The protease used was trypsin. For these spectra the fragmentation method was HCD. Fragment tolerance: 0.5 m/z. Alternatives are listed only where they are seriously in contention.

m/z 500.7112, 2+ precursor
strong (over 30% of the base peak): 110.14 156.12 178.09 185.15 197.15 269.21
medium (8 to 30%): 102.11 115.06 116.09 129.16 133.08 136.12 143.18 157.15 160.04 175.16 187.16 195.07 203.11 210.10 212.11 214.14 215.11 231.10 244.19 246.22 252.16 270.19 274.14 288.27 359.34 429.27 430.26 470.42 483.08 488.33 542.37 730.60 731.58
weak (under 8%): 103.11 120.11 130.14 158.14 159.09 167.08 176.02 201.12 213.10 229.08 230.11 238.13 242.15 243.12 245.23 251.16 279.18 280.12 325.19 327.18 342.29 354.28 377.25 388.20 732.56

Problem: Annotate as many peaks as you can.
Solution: 156.12 -> y1 +H | 269.21 -> y2 +L | 429.27 -> y3 +C(cam) | 542.37 -> y4 +L | 231.10 -> b2 +DD | 251.16 -> y2-H2O | 327.18 -> b3-H2O | 203.11 -> a2 | 110.14 -> imm(H) | 430.26 -> y3 isotope

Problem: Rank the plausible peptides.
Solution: DDNNLC(cam)LH
Chance of being right: 99%

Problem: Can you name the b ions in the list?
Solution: b2.

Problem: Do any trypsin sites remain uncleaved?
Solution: None.